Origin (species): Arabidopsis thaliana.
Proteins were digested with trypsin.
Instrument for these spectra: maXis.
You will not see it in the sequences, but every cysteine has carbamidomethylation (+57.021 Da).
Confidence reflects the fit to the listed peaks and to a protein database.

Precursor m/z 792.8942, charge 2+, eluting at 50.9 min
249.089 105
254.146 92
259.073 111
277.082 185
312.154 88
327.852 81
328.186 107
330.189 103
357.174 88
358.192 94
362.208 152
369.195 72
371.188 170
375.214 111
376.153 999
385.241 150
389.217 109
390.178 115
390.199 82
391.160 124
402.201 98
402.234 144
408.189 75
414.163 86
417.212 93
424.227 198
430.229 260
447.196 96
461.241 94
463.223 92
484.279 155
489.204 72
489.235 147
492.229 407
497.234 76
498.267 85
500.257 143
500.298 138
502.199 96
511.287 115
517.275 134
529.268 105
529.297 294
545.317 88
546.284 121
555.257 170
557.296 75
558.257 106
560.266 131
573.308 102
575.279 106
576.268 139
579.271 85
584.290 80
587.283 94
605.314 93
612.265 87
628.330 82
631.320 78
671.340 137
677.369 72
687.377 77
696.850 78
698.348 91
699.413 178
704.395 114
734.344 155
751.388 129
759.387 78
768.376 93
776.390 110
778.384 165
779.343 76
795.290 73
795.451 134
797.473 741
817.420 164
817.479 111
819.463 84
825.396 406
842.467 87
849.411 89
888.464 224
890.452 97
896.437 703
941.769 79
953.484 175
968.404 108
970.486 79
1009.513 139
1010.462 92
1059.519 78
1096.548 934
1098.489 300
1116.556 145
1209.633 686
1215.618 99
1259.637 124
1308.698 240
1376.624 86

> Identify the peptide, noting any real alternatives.
M[Oxidation]EVISIAGYITDEK, 99%

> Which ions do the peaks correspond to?
249.089 a2, 259.073 b2-18, 277.082 b2, 312.154 b3-64, 376.153 b3, 385.241 internal ISIA, 461.241 a4, 489.235 b4, 492.229 y4, 558.257 b5-18, 576.268 b5, 605.314 y5, 671.340 b6-18, 768.376 y6, 825.396 y7, 896.437 y8, 1009.513 y9, 1096.548 y10, 1209.633 y11, 1308.698 y12

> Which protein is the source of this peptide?
Lon protease homolog 1, mitochondrial (LON1, P93655), residues 594 to 607; it is shared, with other genes numbering 5.

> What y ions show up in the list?
y4, y5, y6, y7, y8, y9, y10, y11 and y12.

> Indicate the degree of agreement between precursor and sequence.
The theoretical value, m/z 792.8949, yields a relative error of -0.9 ppm.